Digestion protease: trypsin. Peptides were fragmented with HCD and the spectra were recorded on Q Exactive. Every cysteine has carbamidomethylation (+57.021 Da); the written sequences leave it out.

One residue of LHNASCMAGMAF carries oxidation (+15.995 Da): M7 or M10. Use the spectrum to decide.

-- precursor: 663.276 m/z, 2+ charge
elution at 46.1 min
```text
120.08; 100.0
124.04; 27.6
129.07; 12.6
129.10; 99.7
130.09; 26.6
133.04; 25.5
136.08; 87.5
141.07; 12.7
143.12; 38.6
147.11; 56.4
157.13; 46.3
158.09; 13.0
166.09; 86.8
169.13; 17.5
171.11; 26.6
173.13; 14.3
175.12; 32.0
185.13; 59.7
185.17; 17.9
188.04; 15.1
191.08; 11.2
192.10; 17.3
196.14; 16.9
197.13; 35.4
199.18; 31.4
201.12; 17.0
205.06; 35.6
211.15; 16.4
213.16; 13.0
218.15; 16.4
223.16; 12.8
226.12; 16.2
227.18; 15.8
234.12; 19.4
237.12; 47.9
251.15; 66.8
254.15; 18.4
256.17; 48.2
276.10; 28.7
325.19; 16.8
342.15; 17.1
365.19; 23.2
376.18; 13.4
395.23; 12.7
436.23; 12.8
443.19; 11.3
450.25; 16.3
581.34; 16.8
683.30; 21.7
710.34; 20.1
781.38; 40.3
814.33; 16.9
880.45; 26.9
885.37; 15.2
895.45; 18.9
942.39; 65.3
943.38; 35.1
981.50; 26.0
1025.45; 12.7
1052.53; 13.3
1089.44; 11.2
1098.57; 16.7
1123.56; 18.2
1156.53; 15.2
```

The fragment evidence, b7 at 814.33, b8 at 885.37 and b9 at 942.39, agrees with M10 but not with M7. The answer is M10, corresponding to LHNASCMAGM(+15.99)AF.

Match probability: 0.99
Matched peaks:
120.08 → imm F
133.04 → imm C(cam)
166.09 → y1
223.16 → a2
237.12 → y2
251.15 → b2
276.10 → internal-AGM(+15.99)
342.15 → b6(2+)
365.19 → b3
436.23 → b4
443.19 → b8(2+)
683.30 → b6
814.33 → b7
885.37 → b8
942.39 → b9
1089.44 → b10